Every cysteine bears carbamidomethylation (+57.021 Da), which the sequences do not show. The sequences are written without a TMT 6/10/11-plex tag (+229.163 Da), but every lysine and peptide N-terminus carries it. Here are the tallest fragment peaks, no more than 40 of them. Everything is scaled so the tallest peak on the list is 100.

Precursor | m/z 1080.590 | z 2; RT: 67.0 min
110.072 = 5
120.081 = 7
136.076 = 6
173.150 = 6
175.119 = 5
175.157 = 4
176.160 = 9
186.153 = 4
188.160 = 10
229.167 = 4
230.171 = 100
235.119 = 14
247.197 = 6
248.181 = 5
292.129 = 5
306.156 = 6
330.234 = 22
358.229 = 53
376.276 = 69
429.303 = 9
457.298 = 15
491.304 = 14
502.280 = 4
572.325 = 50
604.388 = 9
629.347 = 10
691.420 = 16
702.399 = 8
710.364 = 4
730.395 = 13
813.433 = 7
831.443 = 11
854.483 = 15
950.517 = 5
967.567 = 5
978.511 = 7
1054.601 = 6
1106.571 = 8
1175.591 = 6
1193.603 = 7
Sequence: QVDGTTFQSIYSLDK
Certainty: 0.99
Other possibilities: -
Modified residues: only the fixed ones; Elemental formula: C91[13C]8H156N20[15N]2O31; Theoretical neutral mass: 2159.1516 Da; Intensity explained: 84%; Protein match: Large ribosomal subunit protein mL62 (Mrpl58, Q8R035); Location: 33-47; Precursor neutral mass: 2159.165 Da; Order taken from the database: none
Marked peaks:
imm. F: 120.081
imm. Y: 136.076
tag ion: 230.171
a1: 330.234
b1: 358.229
y1: 376.276
a2: 429.303
b2: 457.298
y2: 491.304
b3: 572.325
y3: 604.388
b4: 629.347
y4: 691.420
a5: 702.399
b5: 730.395
b6-H2O: 813.433
b6: 831.443
y5: 854.483
a7: 950.517
y6: 967.567
b7: 978.511
y7: 1054.601
b8: 1106.571
b9-H2O: 1175.591
b9: 1193.603

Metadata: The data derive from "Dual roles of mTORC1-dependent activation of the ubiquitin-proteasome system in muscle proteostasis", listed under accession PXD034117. Organism of origin: Mus musculus. Experimental condition: material: skeletal muscle. Protease used: trypsin. Which instrument? Q Exactive HF.